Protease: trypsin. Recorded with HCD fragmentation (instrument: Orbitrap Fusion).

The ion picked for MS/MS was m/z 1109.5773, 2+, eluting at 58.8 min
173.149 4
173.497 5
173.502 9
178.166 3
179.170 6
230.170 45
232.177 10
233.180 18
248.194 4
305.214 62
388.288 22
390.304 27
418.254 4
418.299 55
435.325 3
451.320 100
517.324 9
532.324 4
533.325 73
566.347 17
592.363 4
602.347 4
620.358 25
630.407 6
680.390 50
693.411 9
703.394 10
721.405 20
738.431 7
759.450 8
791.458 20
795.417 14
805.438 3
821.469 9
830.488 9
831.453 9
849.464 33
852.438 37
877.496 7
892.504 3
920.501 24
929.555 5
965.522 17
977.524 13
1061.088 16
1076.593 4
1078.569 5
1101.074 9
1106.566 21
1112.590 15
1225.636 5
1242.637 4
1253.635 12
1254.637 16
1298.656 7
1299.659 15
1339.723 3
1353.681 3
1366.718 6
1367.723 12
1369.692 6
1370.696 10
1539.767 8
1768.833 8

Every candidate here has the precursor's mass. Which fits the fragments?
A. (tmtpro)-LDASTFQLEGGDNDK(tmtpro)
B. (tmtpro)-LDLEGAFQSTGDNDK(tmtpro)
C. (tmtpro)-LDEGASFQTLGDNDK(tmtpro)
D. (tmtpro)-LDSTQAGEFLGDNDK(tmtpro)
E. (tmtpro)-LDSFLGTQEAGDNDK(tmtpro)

D, that is, (tmtpro)-LDSTQAGEFLGDNDK(tmtpro).

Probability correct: 99%
Ions assigned:
| m/z | ion |
|---|---|
| 451.320 | y1 +K(tmtpro) |
| 566.347 | y2 +D |
| 680.390 | y3 +N |
| 795.417 | y4 +D |
| 852.438 | y5 +G |
| 965.522 | y6 +L |
| 1112.590 | y7 +F |
| 1298.656 | y9 +GE |
| 1369.692 | y10 +A |
| 418.299 | b1 +(tmtpro)-L |
| 533.325 | b2 +D |
| 620.358 | b3 +S |
| 721.405 | b4 +T |
| 849.464 | b5 +Q |
| 920.501 | b6 +A |
| 977.524 | b7 +G |
| 1106.566 | b8 +E |
| 1253.635 | b9 +F |
| 1366.718 | b10 +L |
| 602.347 | b3-H2O |
| 703.394 | b4-H2O |
| 831.453 | b5-H2O |
| 390.304 | a1 |
| 592.363 | a3 |
| 693.411 | a4 |
| 821.469 | a5 |
| 892.504 | a6 |
| 1078.569 | a8 |
| 1225.636 | a9 |
| 1101.074 | prec-NH3²⁺ |
| 305.214 | tag ion |
| 1254.637 | b9 M+1 |
| 1370.696 | y10 M+1 |